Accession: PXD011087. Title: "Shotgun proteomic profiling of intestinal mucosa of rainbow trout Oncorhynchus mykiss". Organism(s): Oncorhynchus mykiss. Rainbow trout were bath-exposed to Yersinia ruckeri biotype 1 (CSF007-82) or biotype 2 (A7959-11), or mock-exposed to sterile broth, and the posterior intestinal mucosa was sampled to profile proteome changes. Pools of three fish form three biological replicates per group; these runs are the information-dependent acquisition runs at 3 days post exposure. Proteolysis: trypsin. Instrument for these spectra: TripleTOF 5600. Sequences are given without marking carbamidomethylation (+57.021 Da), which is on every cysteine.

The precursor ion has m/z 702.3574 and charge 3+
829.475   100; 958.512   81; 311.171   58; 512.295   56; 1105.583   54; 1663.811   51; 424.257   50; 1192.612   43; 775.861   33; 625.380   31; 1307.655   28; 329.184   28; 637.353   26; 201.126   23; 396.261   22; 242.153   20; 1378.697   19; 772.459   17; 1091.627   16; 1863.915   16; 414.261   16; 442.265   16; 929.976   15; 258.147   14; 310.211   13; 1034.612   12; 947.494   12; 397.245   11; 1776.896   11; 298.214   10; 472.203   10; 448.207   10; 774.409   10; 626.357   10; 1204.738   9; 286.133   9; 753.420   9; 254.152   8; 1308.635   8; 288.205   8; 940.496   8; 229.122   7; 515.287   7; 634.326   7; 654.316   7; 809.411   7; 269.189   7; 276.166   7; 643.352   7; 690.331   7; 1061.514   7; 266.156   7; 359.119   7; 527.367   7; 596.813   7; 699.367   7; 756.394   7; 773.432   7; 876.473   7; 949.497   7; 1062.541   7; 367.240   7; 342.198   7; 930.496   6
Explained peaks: y2 +LR at 288.21, y4 +SH at 512.30, y5 +I at 625.38, y6 +F at 772.46, y7 +G at 829.48, y8 +E at 958.51, y9 +F at 1105.58, y10 +S at 1192.61, y10^2 at 596.81, y11 +D at 1307.66, y11^2 at 654.32, y12 +A at 1378.70, y14^2 +GD at 775.86, y15 +I at 1663.81, y16 +I at 1776.90, y17 +S at 1863.92, b3 +AGL at 242.15, b4 +S at 329.18, b5 +I at 442.27, y8-18 at 940.50, b4-18 at 311.17, b5-18 at 424.26, LS internal at 201.13, GLS internal at 258.15, GDAD internal at 359.12
Candidate: AGLSIIGDADSFEGFISHLR
Match confidence: 99%
PTMs: none; Calculated mass: 2104.0589 Da; Explained intensity: 67%; Bonds covered: 14 of 19; Protein: N-acetyltransferase 16, like (nat16l, A0A8C7U2V4); Taxon: Oncorhynchus mykiss; Order taken from the database: A1-L3, G7-D8, S17-H18, L19-R20